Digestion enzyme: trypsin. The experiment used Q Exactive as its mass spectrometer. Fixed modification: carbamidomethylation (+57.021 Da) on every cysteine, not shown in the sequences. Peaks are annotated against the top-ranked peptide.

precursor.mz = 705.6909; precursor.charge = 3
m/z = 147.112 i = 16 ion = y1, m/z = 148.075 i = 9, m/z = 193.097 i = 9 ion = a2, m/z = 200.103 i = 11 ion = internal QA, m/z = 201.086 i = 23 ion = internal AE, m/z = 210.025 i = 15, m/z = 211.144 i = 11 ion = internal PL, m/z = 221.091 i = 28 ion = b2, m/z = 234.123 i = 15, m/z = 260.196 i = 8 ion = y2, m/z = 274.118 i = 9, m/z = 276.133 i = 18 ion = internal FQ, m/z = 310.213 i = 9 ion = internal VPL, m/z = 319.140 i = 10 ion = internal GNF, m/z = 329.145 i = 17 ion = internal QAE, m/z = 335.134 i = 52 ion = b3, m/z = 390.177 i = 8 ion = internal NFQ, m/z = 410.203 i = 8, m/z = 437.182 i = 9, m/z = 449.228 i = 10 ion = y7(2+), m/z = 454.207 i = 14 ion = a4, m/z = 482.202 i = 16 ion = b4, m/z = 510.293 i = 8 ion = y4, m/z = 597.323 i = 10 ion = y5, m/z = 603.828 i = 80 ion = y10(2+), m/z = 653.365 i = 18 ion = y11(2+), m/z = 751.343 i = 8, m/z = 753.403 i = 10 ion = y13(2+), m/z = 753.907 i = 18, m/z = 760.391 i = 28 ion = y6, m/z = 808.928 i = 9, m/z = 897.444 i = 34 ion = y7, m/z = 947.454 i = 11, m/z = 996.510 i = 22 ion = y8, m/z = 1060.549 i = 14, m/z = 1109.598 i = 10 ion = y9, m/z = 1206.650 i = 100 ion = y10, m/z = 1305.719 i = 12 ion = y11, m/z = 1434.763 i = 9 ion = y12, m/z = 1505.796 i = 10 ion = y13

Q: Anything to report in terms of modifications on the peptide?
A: None.

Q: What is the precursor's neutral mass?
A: 2114.051 Da, found by subtracting 1.00728 from the m/z and multiplying the difference by 3.

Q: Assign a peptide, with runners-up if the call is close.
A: {"YGNFQAEVPLVHYSSYLK": 0.99}